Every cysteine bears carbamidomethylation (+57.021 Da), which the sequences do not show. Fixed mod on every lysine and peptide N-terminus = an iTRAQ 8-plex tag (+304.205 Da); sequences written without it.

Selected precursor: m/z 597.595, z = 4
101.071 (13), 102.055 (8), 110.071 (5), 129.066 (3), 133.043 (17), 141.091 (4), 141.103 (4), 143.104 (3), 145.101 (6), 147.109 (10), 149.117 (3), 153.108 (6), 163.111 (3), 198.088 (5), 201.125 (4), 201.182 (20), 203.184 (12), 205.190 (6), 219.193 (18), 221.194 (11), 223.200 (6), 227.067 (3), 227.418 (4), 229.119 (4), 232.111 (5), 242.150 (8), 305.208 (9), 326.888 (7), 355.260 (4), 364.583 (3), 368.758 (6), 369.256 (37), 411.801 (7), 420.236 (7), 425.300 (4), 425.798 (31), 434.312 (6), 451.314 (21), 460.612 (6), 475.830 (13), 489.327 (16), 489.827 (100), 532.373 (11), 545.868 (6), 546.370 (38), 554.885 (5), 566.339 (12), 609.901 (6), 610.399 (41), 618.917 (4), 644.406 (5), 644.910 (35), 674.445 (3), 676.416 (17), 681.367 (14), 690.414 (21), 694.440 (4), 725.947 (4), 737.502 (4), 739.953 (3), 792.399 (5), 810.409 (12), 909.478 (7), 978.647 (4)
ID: KLQIQCVVEDDK (prob. 99%)
Mods: only the fixed ones; Calculated mass: 2386.3658 Da; Bonds covered: 11 of 11; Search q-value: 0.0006
Labelled peaks: Q immonium at 101.071 | E immonium at 102.055 | C(cam) immonium at 133.043 | int VE at 229.119 | int LQ at 242.150 | tag ion at 305.208 | b1^2+ at 369.256 | b2^2+ at 425.798 | y1 at 451.314 | b3^2+ at 489.827 | b4^2+ at 546.370 | y2 at 566.339 | b5^2+ at 610.399 | y3 at 681.367 | b6^2+ at 690.414 | b1 at 737.502 | b7^2+ at 739.953 | y4-H2O at 792.399 | y4 at 810.409 | y5 at 909.478 | b3 at 978.647

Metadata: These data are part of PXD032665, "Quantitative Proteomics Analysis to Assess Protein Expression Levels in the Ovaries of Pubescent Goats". Species: Capra hircus. Experimental condition: strain: Anhui white goat; material: ovary; itraq mix: prepubertal and pubertal ovaries. Digest: trypsin. Acquisition was done on Q Exactive HF.